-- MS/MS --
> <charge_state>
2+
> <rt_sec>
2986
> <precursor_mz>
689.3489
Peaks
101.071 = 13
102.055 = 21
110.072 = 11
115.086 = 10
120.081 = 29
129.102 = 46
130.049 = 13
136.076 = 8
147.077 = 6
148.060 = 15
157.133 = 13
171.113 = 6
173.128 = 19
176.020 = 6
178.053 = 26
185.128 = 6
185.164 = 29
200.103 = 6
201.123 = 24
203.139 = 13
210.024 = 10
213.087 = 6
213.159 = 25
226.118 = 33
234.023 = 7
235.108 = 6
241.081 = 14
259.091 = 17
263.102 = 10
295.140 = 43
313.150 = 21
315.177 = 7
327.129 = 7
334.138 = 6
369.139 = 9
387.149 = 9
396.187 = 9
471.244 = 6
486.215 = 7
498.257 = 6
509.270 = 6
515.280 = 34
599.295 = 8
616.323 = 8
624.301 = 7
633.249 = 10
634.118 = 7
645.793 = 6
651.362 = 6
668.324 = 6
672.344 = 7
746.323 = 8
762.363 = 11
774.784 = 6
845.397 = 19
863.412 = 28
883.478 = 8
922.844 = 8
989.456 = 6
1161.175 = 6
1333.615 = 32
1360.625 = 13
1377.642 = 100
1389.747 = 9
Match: IVEEQYTPQSLA
How sure: very high, 99%
Precursor error: +0.6 ppm
Explained intensity: 35%
Stretches of unproven order: I1-V2, P8-S10, L11-A12
Peak identities: {"203.139": "y2", "515.280": "y5", "616.323": "y6", "213.159": "b2", "471.244": "b4", "599.295": "b5", "762.363": "b6", "863.412": "b7", "185.128": "y2-18", "498.257": "y5-17", "845.397": "b7-18", "185.164": "a2", "295.140": "int. PQS-18", "313.150": "int. PQS", "369.139": "int. EEQ-18", "387.149": "int. EEQ", "486.215": "int. VEEQ", "101.071": "Imm-Q", "102.055": "Imm-E", "136.076": "Imm-Y"}

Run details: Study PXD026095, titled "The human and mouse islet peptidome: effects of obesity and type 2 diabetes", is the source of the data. The study covers Homo sapiens and Mus musculus. Protease treatment was omitted before the peptides were measured. Tandem mass spectra were obtained on Q Exactive.